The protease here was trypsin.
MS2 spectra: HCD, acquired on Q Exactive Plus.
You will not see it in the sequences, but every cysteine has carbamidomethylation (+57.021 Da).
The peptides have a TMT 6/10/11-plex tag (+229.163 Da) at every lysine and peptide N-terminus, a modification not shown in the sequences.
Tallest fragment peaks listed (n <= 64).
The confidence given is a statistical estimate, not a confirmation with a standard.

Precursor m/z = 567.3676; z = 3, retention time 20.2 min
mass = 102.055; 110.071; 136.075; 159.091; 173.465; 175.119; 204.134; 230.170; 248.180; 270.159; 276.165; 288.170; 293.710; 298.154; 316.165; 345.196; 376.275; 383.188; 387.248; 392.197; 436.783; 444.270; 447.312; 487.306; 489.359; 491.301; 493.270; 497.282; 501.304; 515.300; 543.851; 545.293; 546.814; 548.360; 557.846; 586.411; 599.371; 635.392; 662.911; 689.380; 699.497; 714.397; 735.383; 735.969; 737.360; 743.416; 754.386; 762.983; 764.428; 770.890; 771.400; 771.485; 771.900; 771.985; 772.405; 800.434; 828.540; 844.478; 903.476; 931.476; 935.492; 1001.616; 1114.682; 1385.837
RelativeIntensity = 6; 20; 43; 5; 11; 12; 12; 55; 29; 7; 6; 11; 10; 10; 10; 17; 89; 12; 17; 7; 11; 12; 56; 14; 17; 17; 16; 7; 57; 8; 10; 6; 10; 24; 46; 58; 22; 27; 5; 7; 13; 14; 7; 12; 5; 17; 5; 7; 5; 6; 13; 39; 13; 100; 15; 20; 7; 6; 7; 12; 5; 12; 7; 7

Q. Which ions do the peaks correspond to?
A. {"376.275": "y1+ +K", "489.359": "y2+ +L", "586.411": "y3+ +P", "293.710": "y3++", "699.497": "y4+ +L", "828.540": "y5+ +E", "387.248": "b3++ +GKE", "436.783": "b4++ +V", "501.304": "b5++ +E", "1114.682": "b6+ +L", "557.846": "b6++", "662.911": "b8++ +PL", "102.055": "E immonium", "230.170": "tag ion"}

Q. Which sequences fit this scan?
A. GKEVELPLK 99%

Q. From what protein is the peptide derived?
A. BTB domain-containing protein (CTHT_0050450, G0SD17, Chaetomium thermophilum), residues 995 to 1003.

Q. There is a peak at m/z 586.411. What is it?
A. The signal at m/z 586.411 corresponds to y3+, namely the last 3 residues (PLK), charge 1+.